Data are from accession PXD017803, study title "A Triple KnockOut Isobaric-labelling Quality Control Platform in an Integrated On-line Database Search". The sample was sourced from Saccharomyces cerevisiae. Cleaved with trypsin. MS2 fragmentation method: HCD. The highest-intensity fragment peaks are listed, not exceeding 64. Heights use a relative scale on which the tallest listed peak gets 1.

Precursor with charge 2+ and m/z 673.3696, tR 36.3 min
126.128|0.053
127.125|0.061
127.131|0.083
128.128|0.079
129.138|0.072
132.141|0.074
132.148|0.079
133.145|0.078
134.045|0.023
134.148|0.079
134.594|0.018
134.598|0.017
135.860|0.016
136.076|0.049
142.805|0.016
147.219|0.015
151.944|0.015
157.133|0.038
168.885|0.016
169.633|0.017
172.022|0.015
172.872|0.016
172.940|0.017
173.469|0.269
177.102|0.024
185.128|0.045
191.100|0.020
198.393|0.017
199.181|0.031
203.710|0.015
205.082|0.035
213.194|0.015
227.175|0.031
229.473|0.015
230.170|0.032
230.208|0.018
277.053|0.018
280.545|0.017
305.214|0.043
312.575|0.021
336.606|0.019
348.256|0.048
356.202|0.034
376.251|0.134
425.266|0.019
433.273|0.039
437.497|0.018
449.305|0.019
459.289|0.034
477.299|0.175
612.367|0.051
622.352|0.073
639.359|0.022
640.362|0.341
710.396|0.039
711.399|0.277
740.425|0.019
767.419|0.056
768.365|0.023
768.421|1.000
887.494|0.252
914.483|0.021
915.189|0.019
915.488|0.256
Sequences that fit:
* (+304.21)-ATYAGFLLAD | confident
Formula: C56[13C]7H96N13[15N]O18
Calculated monoisotopic mass: 1344.7232 Da
Error: +1.1 ppm
Cleavages seen: 8 of 9
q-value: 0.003
Protein: Elongation factor 2 (EFT1, P32324)
Position in protein: 712-721
Protein's organism: Saccharomyces cerevisiae
Precursor neutral mass: 1344.725 Da
Termini: one end was not made by the enzyme
Residues whose order the peaks leave open: none
Annotation: 134.045 -> y1 +D, 205.082 -> y2 +A, 376.251 -> b1 +(+304.21)-A, 477.299 -> b2 +T, 640.362 -> b3 +Y, 711.399 -> b4 +A, 768.421 -> b5 +G, 915.488 -> b6 +F, 459.289 -> b2-H2O, 622.352 -> b3-H2O, 348.256 -> a1, 449.305 -> a2, 612.367 -> a3, 740.425 -> a5, 887.494 -> a6, 157.133 -> internal LA-CO, 185.128 -> internal LA, 199.181 -> internal LL-CO, 227.175 -> internal LL, 136.076 -> immonium Y, 305.214 -> intact tag